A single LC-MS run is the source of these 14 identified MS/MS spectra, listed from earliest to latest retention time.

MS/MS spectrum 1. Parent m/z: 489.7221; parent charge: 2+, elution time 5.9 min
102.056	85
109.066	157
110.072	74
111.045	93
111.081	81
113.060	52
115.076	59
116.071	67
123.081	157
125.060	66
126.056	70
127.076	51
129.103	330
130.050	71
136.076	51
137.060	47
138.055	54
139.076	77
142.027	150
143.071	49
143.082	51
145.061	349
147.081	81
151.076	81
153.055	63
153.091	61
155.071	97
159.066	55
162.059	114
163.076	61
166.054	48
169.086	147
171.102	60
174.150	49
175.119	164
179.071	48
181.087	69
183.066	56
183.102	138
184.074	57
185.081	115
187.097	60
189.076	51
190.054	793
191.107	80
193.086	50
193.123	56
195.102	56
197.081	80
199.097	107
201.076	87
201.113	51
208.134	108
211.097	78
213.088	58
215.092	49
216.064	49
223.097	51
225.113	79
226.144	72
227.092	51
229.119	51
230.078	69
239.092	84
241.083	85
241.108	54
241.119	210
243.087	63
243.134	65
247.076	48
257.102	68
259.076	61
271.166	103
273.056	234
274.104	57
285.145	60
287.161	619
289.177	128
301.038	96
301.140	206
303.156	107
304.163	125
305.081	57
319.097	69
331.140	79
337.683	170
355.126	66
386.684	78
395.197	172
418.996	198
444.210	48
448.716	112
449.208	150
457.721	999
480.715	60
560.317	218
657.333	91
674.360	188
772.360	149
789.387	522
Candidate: [Acetyl]-M[Oxidation]DNAGKER
Match confidence: 99%
Monoisotopic mass: 977.4236 Da
Bonds covered: 5 of 7
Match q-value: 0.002
Labelled peaks:
Imm-E	102.056
a1+	162.059
y1+	175.119
b1+	190.054
b2-CH4SO+	241.083
y2+	304.163
b2+	305.081
y6++	337.683
b3-CH4SO+	355.126
y7-NH3++	386.684
y7++	395.197
precursor-CH4SO++	457.721
precursor-H2O++	480.715
y5+	560.317
y6-NH3+	657.333
y6+	674.360
y7-NH3+	772.360
y7+	789.387

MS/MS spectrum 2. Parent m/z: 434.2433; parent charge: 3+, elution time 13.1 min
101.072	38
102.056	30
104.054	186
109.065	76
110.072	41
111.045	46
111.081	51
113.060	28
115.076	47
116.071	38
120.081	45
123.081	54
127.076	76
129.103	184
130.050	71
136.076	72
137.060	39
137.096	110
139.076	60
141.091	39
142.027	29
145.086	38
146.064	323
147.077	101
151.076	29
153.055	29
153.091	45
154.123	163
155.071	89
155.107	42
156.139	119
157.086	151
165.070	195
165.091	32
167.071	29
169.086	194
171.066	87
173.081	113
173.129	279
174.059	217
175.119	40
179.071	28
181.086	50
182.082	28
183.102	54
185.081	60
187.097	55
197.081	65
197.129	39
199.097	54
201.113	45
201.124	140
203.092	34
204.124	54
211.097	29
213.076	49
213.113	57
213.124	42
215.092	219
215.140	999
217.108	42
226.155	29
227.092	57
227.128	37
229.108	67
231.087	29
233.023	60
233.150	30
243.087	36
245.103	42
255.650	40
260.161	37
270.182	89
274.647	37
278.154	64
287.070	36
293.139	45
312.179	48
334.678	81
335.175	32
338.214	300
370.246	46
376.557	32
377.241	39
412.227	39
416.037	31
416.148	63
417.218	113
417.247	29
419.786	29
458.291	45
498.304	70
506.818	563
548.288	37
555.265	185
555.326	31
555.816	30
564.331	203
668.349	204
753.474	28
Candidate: [Acetyl]-MDPKDRKKIQ
Match confidence: 99%
Monoisotopic mass: 1299.6969 Da
Bonds covered: 5 of 9
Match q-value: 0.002
Labelled peaks:
Imm-Q	101.072
Imm-M	104.054
y1-NH3+	130.050
a1+	146.064
y1+	147.077
b1+	174.059
y2+	260.161
y8+++	338.214
y3-H2O+	370.246
y9+++	376.557
y7++	458.291
y8-NH3++	498.304
y8++	506.818
y9-H2O++	555.326
y9-NH3++	555.816
y9++	564.331
internal-PKDRKK	753.474

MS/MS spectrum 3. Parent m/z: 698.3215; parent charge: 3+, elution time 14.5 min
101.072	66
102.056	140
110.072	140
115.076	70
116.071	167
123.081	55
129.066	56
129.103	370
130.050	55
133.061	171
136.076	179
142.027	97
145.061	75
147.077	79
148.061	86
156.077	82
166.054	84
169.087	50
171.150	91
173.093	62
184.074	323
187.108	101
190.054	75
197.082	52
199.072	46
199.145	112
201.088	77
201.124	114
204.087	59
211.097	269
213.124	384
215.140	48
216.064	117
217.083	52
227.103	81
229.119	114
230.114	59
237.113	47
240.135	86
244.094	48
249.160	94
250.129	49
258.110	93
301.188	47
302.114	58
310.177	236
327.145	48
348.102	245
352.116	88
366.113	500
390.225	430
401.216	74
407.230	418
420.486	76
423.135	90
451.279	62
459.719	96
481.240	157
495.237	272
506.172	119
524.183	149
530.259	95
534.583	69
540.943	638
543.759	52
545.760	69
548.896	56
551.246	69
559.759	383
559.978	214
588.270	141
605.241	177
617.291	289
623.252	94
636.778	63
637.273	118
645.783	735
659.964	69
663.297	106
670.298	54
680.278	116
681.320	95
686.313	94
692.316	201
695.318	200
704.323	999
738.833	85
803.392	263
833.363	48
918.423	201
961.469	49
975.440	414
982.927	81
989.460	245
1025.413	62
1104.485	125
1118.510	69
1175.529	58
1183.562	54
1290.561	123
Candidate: KEDRSASSGAEGDVSSEREP
Match confidence: 99%
Monoisotopic mass: 2091.9305 Da
Bonds covered: 11 of 19
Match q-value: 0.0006
Labelled peaks:
Imm-E	102.056
y1+	116.071
y2-H2O+	227.103
b2-H2O+	240.135
internal-GAE	258.110
y3+	401.216
b9++	459.719
b10++	495.237
y4+	530.259
b11-NH3++	551.246
b11++	559.759
b12++	588.270
y5+	617.291
b13-H2O++	636.778
b13-NH3++	637.273
b13++	645.783
y6-H2O+	686.313
precursor-H2O+++	692.316
b14++	695.318
y6+	704.323
b15++	738.833
y7+	803.392
b9+	918.423
a10+	961.469
y9+	975.440
y19++	982.927
b10+	989.460
y10+	1104.485
b11+	1118.510
b12+	1175.529
b13+	1290.561

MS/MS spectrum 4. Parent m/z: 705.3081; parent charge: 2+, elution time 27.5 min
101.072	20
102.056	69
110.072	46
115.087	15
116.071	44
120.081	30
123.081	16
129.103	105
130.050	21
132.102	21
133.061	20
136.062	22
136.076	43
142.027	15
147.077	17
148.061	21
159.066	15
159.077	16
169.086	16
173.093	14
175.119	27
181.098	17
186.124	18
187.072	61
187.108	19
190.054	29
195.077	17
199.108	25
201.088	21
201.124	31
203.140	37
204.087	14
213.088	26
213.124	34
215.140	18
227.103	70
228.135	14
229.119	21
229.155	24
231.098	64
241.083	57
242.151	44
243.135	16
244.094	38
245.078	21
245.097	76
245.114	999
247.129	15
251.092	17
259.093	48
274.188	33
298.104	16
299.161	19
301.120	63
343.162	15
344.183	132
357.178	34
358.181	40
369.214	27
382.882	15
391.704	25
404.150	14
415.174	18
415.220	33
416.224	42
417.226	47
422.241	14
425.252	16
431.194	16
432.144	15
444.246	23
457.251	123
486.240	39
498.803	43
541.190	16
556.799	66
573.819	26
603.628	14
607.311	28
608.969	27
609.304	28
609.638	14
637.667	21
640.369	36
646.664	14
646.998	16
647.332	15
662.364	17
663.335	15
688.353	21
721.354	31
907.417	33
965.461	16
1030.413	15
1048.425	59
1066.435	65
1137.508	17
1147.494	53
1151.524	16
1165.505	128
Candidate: EEGENYSKEVPE
Match confidence: 90%
Monoisotopic mass: 1408.5994 Da
Bonds covered: 6 of 11
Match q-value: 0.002
Labelled peaks:
a1+	102.056
y1-H2O+	130.050
Imm-Y	136.076
y1+	148.061
internal-EG-CO	159.077
internal-EG	187.072
internal-EV-CO	201.124
y2-H2O+	227.103
internal-EV	229.119
a2+	231.098
b2-H2O+	241.083
internal-EN	244.094
y2+	245.114
b2+	259.093
b3-H2O+	298.104
y3+	344.183
internal-SKEV	444.246
b5-H2O+	541.190
y6+	688.353
y8+	965.461
b9-H2O+	1048.425
b9+	1066.435
a10+	1137.508
b10-H2O+	1147.494
y10+	1151.524
b10+	1165.505

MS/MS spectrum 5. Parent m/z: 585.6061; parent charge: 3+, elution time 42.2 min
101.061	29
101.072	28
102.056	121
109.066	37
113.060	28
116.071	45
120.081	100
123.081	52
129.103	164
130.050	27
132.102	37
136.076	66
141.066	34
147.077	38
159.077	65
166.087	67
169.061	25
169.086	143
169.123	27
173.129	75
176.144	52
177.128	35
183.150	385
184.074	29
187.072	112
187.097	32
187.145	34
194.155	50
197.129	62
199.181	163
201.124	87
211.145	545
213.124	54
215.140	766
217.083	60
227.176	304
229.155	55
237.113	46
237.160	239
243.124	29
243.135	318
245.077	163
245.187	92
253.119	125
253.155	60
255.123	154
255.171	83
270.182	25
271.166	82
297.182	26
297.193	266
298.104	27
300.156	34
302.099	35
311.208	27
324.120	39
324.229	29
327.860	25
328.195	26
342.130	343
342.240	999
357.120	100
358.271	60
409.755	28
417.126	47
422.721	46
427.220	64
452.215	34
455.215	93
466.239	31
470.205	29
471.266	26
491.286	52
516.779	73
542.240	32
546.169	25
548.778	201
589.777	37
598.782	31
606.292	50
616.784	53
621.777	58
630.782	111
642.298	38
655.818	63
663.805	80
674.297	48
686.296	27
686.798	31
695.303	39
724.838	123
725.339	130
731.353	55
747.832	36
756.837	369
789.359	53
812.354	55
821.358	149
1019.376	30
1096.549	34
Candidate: LEGEDDPDRSM[Oxidation]KLSF
Match confidence: 99%
Monoisotopic mass: 1753.7829 Da
Bonds covered: 9 of 14
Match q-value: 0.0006
Labelled peaks:
Imm-E	102.056
Imm-F	120.081
y1+	166.087
a2+	215.140
b2+	243.135
y2+	253.119
b3+	300.156
internal-GED	302.099
internal-GEDD	417.126
y9-CH4SO++	516.779
y9++	548.778
y10++	606.292
y11++	663.805
b12-H2O++	686.296
b12-H2O++ 13C	686.798
b12++	695.303
y13-CH4SO++	724.838
y13-CH4SO++ 13C	725.339
internal-PDRSM[Oxidation]K	731.353
y13-H2O++	747.832
y13++	756.837
y14-CH4SO++	789.359
y14-H2O++	812.354
y14++	821.358
y9+	1096.549

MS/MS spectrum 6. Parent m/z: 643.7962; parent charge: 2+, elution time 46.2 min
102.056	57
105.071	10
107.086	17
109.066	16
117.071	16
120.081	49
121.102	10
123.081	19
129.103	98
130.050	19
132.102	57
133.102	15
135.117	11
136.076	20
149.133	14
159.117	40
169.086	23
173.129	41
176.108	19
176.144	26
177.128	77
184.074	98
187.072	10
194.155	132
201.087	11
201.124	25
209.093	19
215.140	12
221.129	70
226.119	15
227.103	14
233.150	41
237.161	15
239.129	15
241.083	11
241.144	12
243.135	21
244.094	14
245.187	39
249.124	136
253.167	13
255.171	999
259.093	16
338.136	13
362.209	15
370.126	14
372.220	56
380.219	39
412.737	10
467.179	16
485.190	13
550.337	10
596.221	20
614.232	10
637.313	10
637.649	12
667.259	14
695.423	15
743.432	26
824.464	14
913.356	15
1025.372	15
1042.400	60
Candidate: EPEEEANGGEIL
Match confidence: 90%
Monoisotopic mass: 1285.5674 Da
Bonds covered: 6 of 11
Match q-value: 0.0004
Labelled peaks:
a1+	102.056
y1+	132.102
b2-H2O+	209.093
b2+	227.103
y2+	245.187
b3-H2O+	338.136
b4-H2O+	467.179
b4+	485.190
b5-H2O+	596.221
b5+	614.232
b6-H2O+	667.259
b9+	913.356
b10-NH3+	1025.372
b10+	1042.400

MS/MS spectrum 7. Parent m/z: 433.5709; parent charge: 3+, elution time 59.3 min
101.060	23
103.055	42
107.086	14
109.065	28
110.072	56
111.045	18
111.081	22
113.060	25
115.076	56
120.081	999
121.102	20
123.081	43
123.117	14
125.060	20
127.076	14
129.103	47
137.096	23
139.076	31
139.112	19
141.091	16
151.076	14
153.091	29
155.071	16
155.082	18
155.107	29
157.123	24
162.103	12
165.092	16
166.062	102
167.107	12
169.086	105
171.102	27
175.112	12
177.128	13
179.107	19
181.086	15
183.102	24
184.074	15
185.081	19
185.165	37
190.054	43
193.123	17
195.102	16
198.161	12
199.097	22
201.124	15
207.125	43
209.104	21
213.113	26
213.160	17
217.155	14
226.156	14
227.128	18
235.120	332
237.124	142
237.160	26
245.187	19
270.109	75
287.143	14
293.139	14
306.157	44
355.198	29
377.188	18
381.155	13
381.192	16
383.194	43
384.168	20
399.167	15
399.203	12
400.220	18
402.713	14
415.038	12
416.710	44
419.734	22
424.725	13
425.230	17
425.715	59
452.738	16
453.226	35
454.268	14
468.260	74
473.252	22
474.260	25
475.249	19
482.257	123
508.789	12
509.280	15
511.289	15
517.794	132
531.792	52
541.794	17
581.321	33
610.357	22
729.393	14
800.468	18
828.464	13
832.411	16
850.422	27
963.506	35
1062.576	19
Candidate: PHAFKPGDLVFA
Match confidence: 99%
Monoisotopic mass: 1297.6819 Da
Bonds covered: 7 of 11
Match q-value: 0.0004
Labelled peaks:
Imm-H	110.072
Imm-F	120.081
internal-PG	155.082
internal-LV-CO	185.165
internal-KP-CO	198.161
a2+	207.125
internal-HA	209.104
internal-LV	213.160
internal-KP	226.156
b2+	235.120
y2+	237.124
internal-PGD	270.109
b3+	306.157
internal-PGDL	383.194
b8-H2O++	416.710
a4+	425.230
b8++	425.715
b4+	453.226
b9-H2O++	473.252
b9++	482.257
b10++	531.792
b5+	581.321
y8-H2O+	828.464
b8-H2O+	832.411
b8+	850.422
b9+	963.506
b10+	1062.576

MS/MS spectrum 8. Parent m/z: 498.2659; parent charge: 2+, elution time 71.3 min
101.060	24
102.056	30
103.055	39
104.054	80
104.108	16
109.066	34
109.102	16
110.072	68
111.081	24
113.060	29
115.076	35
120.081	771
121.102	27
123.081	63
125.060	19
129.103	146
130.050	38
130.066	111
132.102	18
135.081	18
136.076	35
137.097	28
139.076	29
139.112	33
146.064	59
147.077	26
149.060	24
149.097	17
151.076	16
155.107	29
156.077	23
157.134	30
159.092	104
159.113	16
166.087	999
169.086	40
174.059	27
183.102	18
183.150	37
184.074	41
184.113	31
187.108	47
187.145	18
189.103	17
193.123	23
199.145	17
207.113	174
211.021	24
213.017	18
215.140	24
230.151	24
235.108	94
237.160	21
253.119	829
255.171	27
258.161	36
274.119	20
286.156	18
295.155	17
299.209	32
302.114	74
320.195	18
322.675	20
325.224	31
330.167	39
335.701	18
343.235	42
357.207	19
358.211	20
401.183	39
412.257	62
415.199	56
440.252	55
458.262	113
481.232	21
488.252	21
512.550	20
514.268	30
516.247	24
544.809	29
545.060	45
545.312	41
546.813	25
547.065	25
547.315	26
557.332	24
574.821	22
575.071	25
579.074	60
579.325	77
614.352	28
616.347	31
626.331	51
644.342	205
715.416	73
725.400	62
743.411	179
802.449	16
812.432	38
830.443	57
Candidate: KTIDWVSF
Match confidence: 99%
Monoisotopic mass: 994.5124 Da
Bonds covered: 6 of 7
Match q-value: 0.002
Labelled peaks:
Imm-F	120.081
Imm-W	159.092
internal-VS-CO	159.113
y1+	166.087
internal-VS	187.108
internal-TI-CO	187.145
internal-TI	215.140
b2+	230.151
y2-H2O+	235.108
y2+	253.119
internal-WV-CO	258.161
internal-DW-CO	274.119
internal-WV	286.156
internal-DW	302.114
b5++	322.675
b3-H2O+	325.224
internal-TID	330.167
b3+	343.235
internal-DWV	401.183
internal-IDW	415.199
b4-H2O+	440.252
b4+	458.262
internal-IDWV	514.268
internal-TIDW	516.247
a5+	616.347
b5-H2O+	626.331
b5+	644.342
a6+	715.416
b6-H2O+	725.400
b6+	743.411
a7+	802.449
b7-H2O+	812.432
b7+	830.443

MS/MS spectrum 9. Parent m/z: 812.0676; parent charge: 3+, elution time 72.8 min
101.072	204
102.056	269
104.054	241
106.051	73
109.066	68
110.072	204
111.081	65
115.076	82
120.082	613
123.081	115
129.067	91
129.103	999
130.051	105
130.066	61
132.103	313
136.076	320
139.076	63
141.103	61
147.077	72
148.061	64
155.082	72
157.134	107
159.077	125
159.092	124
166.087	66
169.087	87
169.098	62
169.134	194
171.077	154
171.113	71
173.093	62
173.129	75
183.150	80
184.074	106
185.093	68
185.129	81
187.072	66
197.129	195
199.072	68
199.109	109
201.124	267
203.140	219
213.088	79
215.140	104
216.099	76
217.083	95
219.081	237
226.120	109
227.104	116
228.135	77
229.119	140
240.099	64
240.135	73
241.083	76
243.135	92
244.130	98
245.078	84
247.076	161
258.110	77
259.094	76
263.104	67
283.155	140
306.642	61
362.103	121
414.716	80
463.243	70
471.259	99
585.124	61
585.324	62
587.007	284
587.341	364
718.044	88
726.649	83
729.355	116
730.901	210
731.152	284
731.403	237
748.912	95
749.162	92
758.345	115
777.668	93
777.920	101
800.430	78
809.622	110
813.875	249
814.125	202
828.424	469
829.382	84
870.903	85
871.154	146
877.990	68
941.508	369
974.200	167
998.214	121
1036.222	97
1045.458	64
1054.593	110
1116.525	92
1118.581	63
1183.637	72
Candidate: LRDESAGVILEDEEM[Oxidation]DGDKLAI
Match confidence: 90%
Monoisotopic mass: 2433.1581 Da
Bonds covered: 8 of 21
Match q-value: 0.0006
Labelled peaks:
Imm-E	102.056
Imm-M	104.054
y1+	132.103
y2-H2O+	185.129
y2+	203.140
b8++	414.716
b9++	471.259
b7+	729.355
y7+	731.403
a8+	800.430
b8+	828.424
b9+	941.508
b10+	1054.593
b20++	1116.525
b11+	1183.637

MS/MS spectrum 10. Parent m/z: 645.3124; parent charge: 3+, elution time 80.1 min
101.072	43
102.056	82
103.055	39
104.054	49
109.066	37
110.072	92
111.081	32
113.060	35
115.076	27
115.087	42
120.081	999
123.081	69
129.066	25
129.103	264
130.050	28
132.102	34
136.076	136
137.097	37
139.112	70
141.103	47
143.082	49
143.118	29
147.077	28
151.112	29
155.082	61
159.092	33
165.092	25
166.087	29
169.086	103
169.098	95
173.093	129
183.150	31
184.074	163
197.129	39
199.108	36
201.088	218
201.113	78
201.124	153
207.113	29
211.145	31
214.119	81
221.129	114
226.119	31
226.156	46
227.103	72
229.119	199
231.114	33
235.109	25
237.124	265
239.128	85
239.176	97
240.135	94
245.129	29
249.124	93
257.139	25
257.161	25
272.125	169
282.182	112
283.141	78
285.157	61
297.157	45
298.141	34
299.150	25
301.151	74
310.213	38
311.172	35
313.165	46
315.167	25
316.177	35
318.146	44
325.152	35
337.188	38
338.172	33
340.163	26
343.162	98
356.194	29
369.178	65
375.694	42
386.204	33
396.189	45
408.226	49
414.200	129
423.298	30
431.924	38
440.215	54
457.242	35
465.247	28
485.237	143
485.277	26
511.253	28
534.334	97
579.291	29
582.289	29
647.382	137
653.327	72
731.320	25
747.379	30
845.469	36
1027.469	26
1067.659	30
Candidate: AEAAAAPAPAAGPGQMSFTFA
Match confidence: 90%
Monoisotopic mass: 1932.9040 Da
Bonds covered: 9 of 20
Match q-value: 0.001
Labelled peaks:
Imm-Q	101.072
Imm-E	102.056
Imm-M	104.054
Imm-F	120.081
a2+	173.093
b2+	201.088
internal-AAA	214.119
internal-AGP	226.119
y2+	237.124
internal-AAP	240.135
b3+	272.125
internal-PGQ	283.141
internal-AAAA	285.157
internal-PAAG	297.157
internal-AAAP	311.172
a4+	315.167
b4-H2O+	325.152
internal-APAP	337.188
y3+	338.172
internal-GPGQ	340.163
b4+	343.162
a5+	386.204
b5-H2O+	396.189
internal-PAPAA	408.226
b5+	414.200
a6+	457.242
internal-PAPAAG	465.247
b6+	485.237
b7+	582.289
b8+	653.327

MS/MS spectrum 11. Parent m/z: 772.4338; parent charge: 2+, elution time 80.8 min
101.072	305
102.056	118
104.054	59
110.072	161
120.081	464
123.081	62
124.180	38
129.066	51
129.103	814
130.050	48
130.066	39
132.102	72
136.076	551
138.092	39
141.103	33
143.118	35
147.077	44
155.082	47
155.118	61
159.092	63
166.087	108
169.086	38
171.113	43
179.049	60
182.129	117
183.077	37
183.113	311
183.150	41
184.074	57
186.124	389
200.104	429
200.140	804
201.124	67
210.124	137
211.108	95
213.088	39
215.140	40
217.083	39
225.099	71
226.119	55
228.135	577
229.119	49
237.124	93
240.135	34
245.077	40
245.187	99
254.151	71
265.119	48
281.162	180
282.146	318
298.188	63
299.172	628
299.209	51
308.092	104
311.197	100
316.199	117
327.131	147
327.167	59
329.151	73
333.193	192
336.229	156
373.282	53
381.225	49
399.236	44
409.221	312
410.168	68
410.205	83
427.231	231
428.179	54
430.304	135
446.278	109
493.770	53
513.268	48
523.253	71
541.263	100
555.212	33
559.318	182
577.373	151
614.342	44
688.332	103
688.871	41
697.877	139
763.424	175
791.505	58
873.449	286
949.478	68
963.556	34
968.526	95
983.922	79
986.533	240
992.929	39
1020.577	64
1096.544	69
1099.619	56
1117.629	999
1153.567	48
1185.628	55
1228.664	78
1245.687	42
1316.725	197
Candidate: QVAQPGGDTIFGKII
Match confidence: 99%
Monoisotopic mass: 1542.8406 Da
Bonds covered: 11 of 14
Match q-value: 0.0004
Labelled peaks:
a1+	101.072
Imm-F	120.081
y1+	132.102
internal-VA-CO	143.118
internal-PG	155.082
internal-VA	171.113
internal-GK	186.124
internal-AQ	200.104
a2+	200.140
b2-H2O+	210.124
b2-NH3+	211.108
internal-TI	215.140
internal-DT	217.083
internal-QP	226.119
b2+	228.135
y2+	245.187
b3-H2O+	281.162
b3-NH3+	282.146
b3+	299.172
internal-GKI	299.209
internal-PGGD	327.131
internal-FGK	333.193
y3+	373.282
a4+	399.236
b4-H2O+	409.221
b4-NH3+	410.205
b4+	427.231
internal-PGGDT	428.179
y4+	430.304
internal-IFGK	446.278
internal-PGGDTI	541.263
y11++	559.318
y5+	577.373
y12-H2O++	614.342
b14-H2O++	697.877
precursor-H2O++	763.424
y7+	791.505
b10-H2O+	949.478
y9+	963.556
y10+	1020.577
b11-H2O+	1096.544
y11-H2O+	1099.619
y11+	1117.629
b12-H2O+	1153.567
y12-NH3+	1228.664
y12+	1245.687
y13+	1316.725

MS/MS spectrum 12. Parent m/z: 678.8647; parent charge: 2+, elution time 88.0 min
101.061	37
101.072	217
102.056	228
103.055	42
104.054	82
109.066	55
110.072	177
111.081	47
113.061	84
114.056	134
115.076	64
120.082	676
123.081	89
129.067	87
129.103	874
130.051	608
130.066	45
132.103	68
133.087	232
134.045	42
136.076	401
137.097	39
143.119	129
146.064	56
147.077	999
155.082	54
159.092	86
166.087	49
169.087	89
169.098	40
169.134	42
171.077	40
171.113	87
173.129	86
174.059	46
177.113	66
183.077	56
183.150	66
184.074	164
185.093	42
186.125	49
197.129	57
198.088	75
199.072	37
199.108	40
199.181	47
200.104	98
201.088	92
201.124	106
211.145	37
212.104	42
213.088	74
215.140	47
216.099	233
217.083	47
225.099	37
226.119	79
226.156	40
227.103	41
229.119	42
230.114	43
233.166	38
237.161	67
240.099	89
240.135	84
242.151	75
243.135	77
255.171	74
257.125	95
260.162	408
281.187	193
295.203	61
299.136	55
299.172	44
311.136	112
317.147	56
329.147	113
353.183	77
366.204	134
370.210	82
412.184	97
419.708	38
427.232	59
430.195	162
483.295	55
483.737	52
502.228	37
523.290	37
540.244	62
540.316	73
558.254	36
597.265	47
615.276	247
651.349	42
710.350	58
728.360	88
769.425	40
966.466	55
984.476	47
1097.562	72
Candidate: [Acetyl]-ASQTQGIQQLLQ
Match confidence: 99%
Monoisotopic mass: 1355.7045 Da
Bonds covered: 10 of 11
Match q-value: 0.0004
Labelled peaks:
Imm-Q	101.072
b1+	114.056
y1-H2O+	129.067
y1-NH3+	130.051
y1+	147.077
b2-H2O+	183.077
b2+	201.088
y2-H2O+	242.151
y2-NH3+	243.135
y2+	260.162
internal-SQT-H2O	299.136
internal-QGI	299.172
b3-H2O+	311.136
internal-SQT	317.147
b3+	329.147
internal-IQQ	370.210
b4-H2O+	412.184
internal-QGIQ	427.232
b4+	430.195
y4-H2O+	483.295
b5-H2O+	540.244
b5+	558.254
b6-H2O+	597.265
b6+	615.276
b7-H2O+	710.350
b7+	728.360
b9-H2O+	966.466
b9+	984.476
b10+	1097.562

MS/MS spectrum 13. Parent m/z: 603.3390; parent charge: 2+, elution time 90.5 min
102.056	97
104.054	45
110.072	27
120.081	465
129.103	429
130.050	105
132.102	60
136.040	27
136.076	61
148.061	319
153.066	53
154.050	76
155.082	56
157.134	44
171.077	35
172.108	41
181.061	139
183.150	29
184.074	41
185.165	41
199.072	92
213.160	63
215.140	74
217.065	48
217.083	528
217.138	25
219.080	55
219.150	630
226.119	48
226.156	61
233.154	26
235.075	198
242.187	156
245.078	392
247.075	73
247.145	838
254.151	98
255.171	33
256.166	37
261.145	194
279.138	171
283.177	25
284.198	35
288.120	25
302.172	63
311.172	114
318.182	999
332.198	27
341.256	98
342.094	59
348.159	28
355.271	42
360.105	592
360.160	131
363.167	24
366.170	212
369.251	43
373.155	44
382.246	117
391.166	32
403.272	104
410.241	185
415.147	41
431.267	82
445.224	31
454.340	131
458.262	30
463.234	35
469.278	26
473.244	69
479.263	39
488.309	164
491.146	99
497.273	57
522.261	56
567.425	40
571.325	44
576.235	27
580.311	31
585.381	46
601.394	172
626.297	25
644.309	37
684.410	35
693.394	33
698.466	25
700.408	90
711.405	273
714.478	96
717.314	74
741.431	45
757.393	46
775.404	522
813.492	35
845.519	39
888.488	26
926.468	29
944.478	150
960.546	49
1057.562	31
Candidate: FVALPGVGVSM[Oxidation]L
Match confidence: 99%
Monoisotopic mass: 1204.6526 Da
Bonds covered: 8 of 11
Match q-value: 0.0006
Labelled peaks:
Imm-M	104.054
Imm-F	120.081
y1+	132.102
y2-CH4SO+	215.140
a2+	219.150
b2+	247.145
internal-PGV	254.151
internal-VGV	256.166
y2+	279.138
internal-VAL	284.198
y3-CH4SO+	302.172
internal-PGVG	311.172
b3+	318.182
y3-H2O+	348.159
y3+	366.170
internal-GVSM[Oxidation]	391.166
a4+	403.272
internal-PGVGV	410.241
b4+	431.267
y5-CH4SO+	458.262
internal-PGVGVS	497.273
y5+	522.261
b7+	684.410
y8-CH4SO+	711.405
b8+	741.431
y8-H2O+	757.393
y8+	775.404
y9+	888.488

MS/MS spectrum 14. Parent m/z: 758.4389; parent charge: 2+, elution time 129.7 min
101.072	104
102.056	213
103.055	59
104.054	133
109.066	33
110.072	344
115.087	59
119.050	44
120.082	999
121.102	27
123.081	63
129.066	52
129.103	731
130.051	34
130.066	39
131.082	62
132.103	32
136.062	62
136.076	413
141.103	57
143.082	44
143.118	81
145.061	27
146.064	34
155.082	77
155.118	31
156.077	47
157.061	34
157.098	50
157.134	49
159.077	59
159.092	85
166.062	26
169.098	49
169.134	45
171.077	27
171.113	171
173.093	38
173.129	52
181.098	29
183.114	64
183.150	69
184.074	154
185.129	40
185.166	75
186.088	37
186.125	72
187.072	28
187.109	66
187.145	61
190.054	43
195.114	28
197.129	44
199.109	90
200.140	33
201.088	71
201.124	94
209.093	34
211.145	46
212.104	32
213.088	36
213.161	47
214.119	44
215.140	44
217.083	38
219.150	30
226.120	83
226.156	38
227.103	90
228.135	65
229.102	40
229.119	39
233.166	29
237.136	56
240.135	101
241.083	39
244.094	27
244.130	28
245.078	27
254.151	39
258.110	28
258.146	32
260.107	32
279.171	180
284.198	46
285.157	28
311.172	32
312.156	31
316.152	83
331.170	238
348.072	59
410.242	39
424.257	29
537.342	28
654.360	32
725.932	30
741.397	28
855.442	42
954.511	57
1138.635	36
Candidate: VALPGVGVSMLNVFL
Match confidence: 90%
Monoisotopic mass: 1514.8531 Da
Bonds covered: 6 of 14
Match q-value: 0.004
Labelled peaks:
Imm-M	104.054
Imm-F	120.082
y1+	132.103
a2+	143.118
b2+	171.113
internal-GVG	214.119
internal-GVS-H2O	226.120
internal-GVS	244.130
internal-PGV	254.151
y2+	279.171
b3+	284.198
internal-PGVG	311.172
internal-PGVGV	410.242
b6+	537.342
b12+	1138.635

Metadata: Source organism: Mus musculus. Peptidome map of seven metabolically active mouse tissues (liver, muscle, ileum, brain, pancreas, epididymal and subcutaneous fat) from four diabetes-research mouse groups: leptin receptor-deficient db/db versus db/+ on C57BL/KS, and C57BL/6J on low-fat versus high-fat diet, with 12 animals per group. The data were used to train a machine learning model that ranks candidate bioactive peptides, some of which were then tested for function. Heat-stabilized tissue extracted with 0.5% acetic acid or 6 M urea, 10 kDa MWCO filtration, C8 StageTips, no reduction/alkylation; nano-LC C18 160 min gradient on Q Exactive/QE HF, top6 HCD DDA. Sample details: material: brain; strain: C57BL/KS; genotype: Lepr db/+; health: lean control; time: age 15 weeks. No protease was used to prepare these peptides. The fragments were produced by HCD.